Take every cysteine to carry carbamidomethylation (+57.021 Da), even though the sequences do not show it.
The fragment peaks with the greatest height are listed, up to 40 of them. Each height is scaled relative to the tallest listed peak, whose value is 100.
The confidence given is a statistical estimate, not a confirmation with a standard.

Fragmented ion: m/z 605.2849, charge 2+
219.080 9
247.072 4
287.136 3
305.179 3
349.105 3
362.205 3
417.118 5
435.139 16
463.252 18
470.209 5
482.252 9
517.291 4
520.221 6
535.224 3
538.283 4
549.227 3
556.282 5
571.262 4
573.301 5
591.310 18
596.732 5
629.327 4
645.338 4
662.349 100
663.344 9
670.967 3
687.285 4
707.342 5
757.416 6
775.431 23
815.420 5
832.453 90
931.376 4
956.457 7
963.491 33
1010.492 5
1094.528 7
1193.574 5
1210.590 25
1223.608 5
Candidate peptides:
- DMMGIAQTGTGK	99%
Modified residues: none
Molecular formula: C48H84N14O18S2
Theoretical neutral mass: 1208.5529 Da
Precursor error: +1.9 ppm
Backbone bonds with an ion: 9 of 11
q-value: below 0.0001
Order taken from the database: T10-K12
Fragment annotation:
- y7, 662.349
- y9, 832.453
- y10, 963.491
- y8, 775.431
- y5, 463.252
- y6, 591.310
- b4, 435.139
- a2, 219.080
- y10^2+, 482.252
- y11, 1094.528
- y8-18, 757.416
- b4-18, 417.118
- y6-18, 573.301
- y9-17, 815.420
- b2, 247.072
- y4, 362.205
- int(QTG), 287.136
- y3, 305.179

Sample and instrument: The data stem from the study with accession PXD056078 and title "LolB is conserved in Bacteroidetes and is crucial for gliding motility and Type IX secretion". The analysed material came from Flavobacterium johnsoniae. Proteins were proteolysed with trypsin. The spectra were recorded on timsTOF Pro.